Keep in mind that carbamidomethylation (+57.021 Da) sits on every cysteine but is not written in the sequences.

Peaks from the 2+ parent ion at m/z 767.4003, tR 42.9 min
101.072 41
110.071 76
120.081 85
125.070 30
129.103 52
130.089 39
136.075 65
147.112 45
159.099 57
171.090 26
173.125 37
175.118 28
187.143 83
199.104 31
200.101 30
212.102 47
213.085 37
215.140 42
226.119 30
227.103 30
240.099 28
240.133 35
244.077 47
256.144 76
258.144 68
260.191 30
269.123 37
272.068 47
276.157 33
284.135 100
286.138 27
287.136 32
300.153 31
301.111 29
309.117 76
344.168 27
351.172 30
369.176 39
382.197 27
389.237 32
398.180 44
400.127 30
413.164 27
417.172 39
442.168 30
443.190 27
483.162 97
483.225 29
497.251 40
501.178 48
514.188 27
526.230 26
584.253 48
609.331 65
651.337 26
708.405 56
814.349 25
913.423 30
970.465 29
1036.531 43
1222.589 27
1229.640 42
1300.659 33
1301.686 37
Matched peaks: y1 +K 147.112; y2 +E 276.157; y3 +I 389.237; y9 1036.531; y10 +W 1222.589; b2 +TL 215.140; y1-H2O 129.103; y2-H2O 258.144; b6-H2O 651.337; a2 187.143; imm. F 120.081
Best match: TLPWNGEFTVIEK (confident)
Molecular formula: C72H108N16O21 | Theoretical neutral mass: 1532.7875 Da | Protein match: Cystatin 8 (CST8, G1U8F2) | Residues: 125-137 | Precursor neutral mass: 1532.786 Da

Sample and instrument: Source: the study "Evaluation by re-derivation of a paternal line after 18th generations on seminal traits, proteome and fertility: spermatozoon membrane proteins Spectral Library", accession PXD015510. The sample material stems from Oryctolagus cuniculus cuniculus. Pooled sperm membrane protein extracts resolved by 1D SDS-PAGE, 5 gel slices in-gel trypsin digested; nanoLC C18 30-min gradient on TripleTOF 5600, data-dependent acquisition for SWATH spectral library. Sample conditions: strain: paternal line R; material: spermatozoa. Enzyme used for proteolysis: trypsin. The mass spectrometer used for acquisition was TripleTOF 5600.